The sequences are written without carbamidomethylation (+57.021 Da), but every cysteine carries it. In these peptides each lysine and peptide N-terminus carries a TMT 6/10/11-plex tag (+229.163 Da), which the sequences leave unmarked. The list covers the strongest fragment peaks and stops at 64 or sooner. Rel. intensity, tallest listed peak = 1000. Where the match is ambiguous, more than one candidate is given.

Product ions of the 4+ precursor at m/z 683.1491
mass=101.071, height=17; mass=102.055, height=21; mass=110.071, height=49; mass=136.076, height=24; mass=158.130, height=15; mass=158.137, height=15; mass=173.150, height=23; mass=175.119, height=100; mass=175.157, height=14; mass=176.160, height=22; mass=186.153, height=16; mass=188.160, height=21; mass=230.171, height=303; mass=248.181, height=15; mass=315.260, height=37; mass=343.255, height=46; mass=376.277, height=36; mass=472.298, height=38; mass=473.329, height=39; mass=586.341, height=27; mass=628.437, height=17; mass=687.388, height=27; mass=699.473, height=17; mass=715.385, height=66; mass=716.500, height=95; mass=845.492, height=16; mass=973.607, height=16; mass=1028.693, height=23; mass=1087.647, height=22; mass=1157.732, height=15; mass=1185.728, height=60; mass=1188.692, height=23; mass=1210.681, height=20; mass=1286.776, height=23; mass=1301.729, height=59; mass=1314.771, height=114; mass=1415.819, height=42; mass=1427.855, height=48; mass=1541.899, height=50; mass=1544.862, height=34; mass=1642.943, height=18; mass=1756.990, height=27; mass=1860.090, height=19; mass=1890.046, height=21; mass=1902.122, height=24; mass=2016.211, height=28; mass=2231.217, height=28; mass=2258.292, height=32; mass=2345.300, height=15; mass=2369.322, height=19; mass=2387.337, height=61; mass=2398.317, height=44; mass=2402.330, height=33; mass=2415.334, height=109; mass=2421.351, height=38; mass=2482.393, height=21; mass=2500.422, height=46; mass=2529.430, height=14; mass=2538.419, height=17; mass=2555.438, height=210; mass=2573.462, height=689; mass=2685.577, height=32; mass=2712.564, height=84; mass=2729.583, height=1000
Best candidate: IENELKEINTNQEALKR - confident, 99%
PTMs: only the fixed ones
Error: -0.7 ppm
Share of listed intensity explained: 57%
Backbone bonds with an ion: 13 of 16
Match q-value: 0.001
Ion assignments: imm(Q) 101.071, imm(E) 102.055, y1+ 175.119, intact tag 230.171, a1+ 315.260, b1+ 343.255, b2+ 472.298, b3+ 586.341, y3-NH3+ 628.437, a4+ 687.388, y4-NH3+ 699.473, b4+ 715.385, y4+ 716.500, y6+ 973.607, y7+ 1087.647, a6+ 1157.732, b6+ 1185.728, y8+ 1188.692, a7+ 1286.776, b7+ 1314.771, y10+ 1415.819, b8+ 1427.855, b9+ 1541.899, y11+ 1544.862, b10+ 1642.943, b11+ 1756.990, y12+ 1902.122, y15+ 2258.292, y16-H2O+ 2369.322, y16+ 2387.337, parent+ 2729.583

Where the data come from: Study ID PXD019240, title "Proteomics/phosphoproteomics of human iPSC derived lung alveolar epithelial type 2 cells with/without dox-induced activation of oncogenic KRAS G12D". Organism(s): Homo sapiens. Conditions of this sample: strain: iPSC line with NKX2-1 GFP and SFTPC tdTomato reporters; material: iPSC-derived alveolar epithelial type 2 cells; genotype: doxycycline-inducible KRAS G12D in AAVS1; extract: whole proteome; tmt mix: doxycycline vs vehicle. Proteins were proteolysed with trypsin. Run on Q Exactive HF-X. Peaks come from MaxQuant's processed lists, in which most multiply charged fragments are given as 1+.